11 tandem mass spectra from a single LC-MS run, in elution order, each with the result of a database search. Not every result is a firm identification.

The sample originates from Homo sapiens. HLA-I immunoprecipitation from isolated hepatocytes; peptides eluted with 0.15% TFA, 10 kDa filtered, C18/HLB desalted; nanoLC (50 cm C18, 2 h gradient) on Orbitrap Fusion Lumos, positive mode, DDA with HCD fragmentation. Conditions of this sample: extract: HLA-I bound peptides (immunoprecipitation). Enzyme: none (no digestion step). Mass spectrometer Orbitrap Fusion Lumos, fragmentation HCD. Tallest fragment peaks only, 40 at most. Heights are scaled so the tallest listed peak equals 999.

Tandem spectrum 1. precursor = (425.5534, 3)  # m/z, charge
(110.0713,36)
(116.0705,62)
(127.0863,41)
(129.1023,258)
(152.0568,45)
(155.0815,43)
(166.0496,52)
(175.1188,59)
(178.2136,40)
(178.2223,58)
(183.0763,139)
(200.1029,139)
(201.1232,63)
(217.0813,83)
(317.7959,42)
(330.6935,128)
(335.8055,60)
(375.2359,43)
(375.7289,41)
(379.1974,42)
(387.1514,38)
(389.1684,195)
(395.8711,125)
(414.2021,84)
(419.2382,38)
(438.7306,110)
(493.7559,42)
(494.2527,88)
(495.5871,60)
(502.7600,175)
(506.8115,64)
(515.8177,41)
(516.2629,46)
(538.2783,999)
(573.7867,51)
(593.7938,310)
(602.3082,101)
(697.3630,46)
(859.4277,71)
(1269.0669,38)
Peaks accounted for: y(9)++ (538.2783); y(10)-NH3++ (593.7938); y(8)++ (502.7600); b(2)-NH3 (183.0763); b(2) (200.1029); y(5)++ (330.6935); y(7)++ (438.7306); y(10)++ (602.3082); TD internal (217.0813); y(7)-NH3 (859.4277); SL internal (201.1232); y(1) (175.1188); y(3) (375.2359); y(6)-H2O++ (379.1974); y(8)-H2O++ (493.7559)
Proposed peptides:
1) AQAQTDRESLR, 99%

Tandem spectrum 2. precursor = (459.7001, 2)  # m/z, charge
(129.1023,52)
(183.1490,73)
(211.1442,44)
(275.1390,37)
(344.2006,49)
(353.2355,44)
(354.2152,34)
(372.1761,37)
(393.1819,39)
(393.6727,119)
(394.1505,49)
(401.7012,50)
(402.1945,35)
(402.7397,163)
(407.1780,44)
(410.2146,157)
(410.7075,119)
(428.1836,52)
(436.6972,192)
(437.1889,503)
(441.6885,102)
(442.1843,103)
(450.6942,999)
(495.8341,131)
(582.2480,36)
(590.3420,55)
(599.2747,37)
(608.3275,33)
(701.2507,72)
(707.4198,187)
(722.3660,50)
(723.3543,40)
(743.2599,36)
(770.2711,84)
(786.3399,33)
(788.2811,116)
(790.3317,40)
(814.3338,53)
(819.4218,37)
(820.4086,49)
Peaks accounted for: nothing assigned
Proposed peptides: none found

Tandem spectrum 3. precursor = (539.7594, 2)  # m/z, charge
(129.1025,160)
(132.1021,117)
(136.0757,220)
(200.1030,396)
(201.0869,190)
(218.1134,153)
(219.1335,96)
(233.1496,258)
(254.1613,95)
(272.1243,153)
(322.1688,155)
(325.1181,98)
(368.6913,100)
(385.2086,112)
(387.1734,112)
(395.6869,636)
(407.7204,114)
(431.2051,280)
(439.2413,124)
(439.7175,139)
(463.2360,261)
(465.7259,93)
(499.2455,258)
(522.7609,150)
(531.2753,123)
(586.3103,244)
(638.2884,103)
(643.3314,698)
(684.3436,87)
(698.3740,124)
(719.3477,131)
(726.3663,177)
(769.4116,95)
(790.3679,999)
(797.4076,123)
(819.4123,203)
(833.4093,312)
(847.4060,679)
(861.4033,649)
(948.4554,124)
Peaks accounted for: b(7) (790.3679); b(6) (643.3314); b(8) (861.4033); b(7)++ (395.6869); y(2)-H2O (200.1030); a(8) (833.4093); b(8)++ (431.2051); b(5) (586.3103); y(2)-NH3 (201.0869); b(7)-CH4SO (726.3663); b(6)++ (322.1688); y(2) (218.1134); y(3)-NH3 (272.1243); b(4) (439.2413); b(8)-CH4SO (797.4076); b(7)-NH3++ (387.1734); b(2) (254.1613)
Proposed peptides:
1) RPNAFGM[Oxidation]AQA, 95%

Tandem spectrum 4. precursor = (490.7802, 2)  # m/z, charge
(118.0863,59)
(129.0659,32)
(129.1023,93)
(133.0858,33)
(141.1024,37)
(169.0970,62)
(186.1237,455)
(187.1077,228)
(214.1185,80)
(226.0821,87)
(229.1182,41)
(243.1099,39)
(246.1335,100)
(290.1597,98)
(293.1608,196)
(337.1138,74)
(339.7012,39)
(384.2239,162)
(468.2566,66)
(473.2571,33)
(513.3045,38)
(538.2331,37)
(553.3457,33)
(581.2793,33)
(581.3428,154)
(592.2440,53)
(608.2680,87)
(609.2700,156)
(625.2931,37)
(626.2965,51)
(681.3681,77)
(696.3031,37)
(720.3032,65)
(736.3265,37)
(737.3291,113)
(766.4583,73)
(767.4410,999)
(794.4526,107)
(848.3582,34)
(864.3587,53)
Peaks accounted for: y(7) (767.4410); a(2) (186.1237); y(2) (187.1077); b(3)-H2O (293.1608); y(7)++ (384.2239); PVRDI internal (581.3428); b(7) (794.4526); b(2) (214.1185); b(6) (681.3681); a(7) (766.4583); PVRD internal (468.2566); y(2)-H2O (169.0970); DI internal (229.1182)
Proposed peptides:
1) NVPVRDIPA, 65%

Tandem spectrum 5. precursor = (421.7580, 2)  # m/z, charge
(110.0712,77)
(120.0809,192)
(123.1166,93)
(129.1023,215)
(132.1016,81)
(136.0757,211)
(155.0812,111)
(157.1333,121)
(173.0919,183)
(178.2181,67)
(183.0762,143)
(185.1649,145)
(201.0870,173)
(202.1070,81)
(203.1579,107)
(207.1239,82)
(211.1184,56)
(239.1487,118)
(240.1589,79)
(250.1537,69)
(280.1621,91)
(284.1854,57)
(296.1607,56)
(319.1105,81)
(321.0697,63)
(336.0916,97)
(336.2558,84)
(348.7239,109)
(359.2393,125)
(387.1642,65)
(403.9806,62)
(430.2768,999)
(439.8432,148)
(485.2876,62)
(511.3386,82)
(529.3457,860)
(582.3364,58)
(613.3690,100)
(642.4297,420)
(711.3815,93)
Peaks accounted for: y(4) (430.2768); y(5) (529.3457); y(6) (642.4297); a(2) (173.0919); b(2) (201.0870); b(2)-H2O (183.0762); y(3) (359.2393); y(7)-NH3++ (348.7239); y(1) (132.1016); b(3)-H2O (296.1607)
Proposed peptides:
1) EALVARAI, 98%

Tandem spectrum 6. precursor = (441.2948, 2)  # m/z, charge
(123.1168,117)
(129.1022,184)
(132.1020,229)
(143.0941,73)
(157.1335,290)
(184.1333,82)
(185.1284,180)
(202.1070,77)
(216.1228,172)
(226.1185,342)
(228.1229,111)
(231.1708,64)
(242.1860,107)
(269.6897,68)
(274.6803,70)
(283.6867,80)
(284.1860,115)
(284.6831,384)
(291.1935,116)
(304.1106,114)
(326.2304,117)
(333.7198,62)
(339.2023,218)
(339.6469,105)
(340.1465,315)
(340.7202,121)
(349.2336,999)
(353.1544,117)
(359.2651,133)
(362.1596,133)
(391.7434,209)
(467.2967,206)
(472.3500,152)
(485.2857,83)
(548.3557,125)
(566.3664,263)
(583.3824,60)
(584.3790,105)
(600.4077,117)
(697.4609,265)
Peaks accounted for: y(6)++ (349.2336); a(2) (157.1335); y(6) (697.4609); PQIKV internal (566.3664); y(1) (132.1020); PQI internal (339.2023); PQIK internal (467.2967); b(2) (185.1284); y(4) (472.3500); y(3) (359.2651); y(6)-NH3++ (340.7202); y(5) (600.4077); y(2) (231.1708); y(5)-NH3 (583.3824)
Proposed peptides:
1) LAPQIKVI, 98%

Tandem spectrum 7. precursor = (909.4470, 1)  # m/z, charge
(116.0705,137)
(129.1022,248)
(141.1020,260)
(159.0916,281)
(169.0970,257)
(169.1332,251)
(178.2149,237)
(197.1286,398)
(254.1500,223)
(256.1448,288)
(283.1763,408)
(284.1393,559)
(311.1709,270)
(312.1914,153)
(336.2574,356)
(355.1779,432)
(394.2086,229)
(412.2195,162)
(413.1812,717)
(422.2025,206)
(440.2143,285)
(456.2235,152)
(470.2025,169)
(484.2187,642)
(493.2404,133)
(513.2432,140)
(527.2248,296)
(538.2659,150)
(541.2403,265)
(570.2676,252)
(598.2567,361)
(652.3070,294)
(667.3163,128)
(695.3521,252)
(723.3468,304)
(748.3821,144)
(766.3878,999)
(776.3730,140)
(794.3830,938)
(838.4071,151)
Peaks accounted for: a(8) (766.3878); b(8) (794.3830); PWE internal (413.1812); b(4) (484.2187); b(3) (355.1779); y(2)-H2O (197.1286); b(6) (598.2567); y(7)-H2O (723.3468); PWEGG internal (527.2248); immonium W (159.0916); GGPV internal (311.1709); b(5) (541.2403); a(2) (141.1020); b(2) (169.0970); a(6) (570.2676); GPV internal (254.1500); PWEG internal (470.2025); y(3) (312.1914); a(4) (456.2235); y(8) (838.4071); b(8)-H2O (776.3730); a(5) (513.2432); y(1) (116.0705)
Proposed peptides:
1) APWEGGPVP, 95%

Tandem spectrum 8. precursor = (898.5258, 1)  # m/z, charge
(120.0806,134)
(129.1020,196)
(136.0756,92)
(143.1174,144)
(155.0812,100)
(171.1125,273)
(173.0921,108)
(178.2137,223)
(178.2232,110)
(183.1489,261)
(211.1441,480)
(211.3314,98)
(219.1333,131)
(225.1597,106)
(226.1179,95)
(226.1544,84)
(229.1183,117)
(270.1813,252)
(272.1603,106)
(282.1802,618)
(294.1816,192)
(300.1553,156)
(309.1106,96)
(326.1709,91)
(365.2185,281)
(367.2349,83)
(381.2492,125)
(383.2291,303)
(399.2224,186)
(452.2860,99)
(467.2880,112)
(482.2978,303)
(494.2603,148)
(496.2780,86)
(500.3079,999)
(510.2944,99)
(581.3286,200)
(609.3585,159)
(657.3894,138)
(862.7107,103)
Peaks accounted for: y(5) (500.3079); PLA internal (282.1802); PLAT internal (383.2291); y(5)-H2O (482.2978); b(2) (171.1125); b(3) (270.1813); b(4) (399.2224); b(6) (609.3585); AVE internal (300.1553); a(2) (143.1174); y(2) (219.1333); y(3)-H2O (272.1603); VEP internal (326.1709); b(5) (496.2780)
Proposed peptides:
1) VAVEPLATV, 95%

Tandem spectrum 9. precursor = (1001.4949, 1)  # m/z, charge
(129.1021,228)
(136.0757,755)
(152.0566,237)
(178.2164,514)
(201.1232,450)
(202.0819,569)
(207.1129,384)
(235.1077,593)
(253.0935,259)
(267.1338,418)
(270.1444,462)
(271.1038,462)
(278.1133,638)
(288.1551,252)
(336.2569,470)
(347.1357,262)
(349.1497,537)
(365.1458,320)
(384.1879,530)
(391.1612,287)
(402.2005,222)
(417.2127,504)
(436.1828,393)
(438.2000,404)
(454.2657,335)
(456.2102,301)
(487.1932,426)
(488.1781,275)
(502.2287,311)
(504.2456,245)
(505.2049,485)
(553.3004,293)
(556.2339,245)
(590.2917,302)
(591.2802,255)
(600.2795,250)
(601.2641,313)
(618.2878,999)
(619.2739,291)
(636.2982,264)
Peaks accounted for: b(6)-H2O (618.2878); immonium Y (136.0757); b(2) (235.1077); b(3) (349.1497); b(5)-H2O (505.2049); SSL-H2O internal (270.1444); y(2) (267.1338); b(4) (436.1828); a(2) (207.1129); YNS internal (365.1458); b(6)-NH3 (619.2739); b(6) (636.2982); YNS-H2O internal (347.1357); SSL internal (288.1551); NSSL internal (402.2005)
Proposed peptides:
1) AYNSSLVTF, 95%

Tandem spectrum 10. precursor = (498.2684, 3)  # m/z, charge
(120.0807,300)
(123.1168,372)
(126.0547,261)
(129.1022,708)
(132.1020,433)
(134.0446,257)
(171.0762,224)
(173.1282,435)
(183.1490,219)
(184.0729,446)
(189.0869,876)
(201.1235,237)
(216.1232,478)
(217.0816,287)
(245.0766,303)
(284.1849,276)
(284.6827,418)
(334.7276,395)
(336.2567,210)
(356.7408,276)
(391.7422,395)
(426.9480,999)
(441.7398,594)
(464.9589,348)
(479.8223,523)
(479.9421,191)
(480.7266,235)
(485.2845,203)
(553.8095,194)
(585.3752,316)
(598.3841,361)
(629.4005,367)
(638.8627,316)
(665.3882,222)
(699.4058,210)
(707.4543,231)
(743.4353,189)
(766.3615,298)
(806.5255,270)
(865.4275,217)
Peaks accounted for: a(2) (189.0869); y(11)++ (638.8627); y(2)-H2O (245.0766); immonium F (120.0807); y(6) (766.3615); b(2) (217.0816); y(1) (134.0446); y(7) (865.4275); y(9)++ (553.8095)
Proposed peptides:
1) SEGLKLVDKFLED, 90%

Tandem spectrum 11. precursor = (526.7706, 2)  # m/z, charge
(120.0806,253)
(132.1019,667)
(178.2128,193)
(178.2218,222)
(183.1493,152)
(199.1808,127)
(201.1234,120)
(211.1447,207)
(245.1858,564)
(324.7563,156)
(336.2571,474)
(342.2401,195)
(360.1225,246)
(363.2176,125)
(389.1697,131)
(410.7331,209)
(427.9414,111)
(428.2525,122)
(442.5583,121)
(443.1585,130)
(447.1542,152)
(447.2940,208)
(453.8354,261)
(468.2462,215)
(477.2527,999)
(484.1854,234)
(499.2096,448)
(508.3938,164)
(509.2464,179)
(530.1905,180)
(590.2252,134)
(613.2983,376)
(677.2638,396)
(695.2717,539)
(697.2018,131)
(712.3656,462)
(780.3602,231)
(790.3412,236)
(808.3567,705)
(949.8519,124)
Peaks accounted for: b(7) (808.3567); y(1) (132.1019); y(2) (245.1858); b(6) (695.2717); b(6)-H2O (677.2638); immonium F (120.0806); PM[Oxidation]D internal (360.1225); b(7)-H2O (790.3412); a(7) (780.3602); b(5)-H2O (530.1905); b(4) (447.1542)
Proposed peptides:
1) SPM[Oxidation]DTFLLI, 90%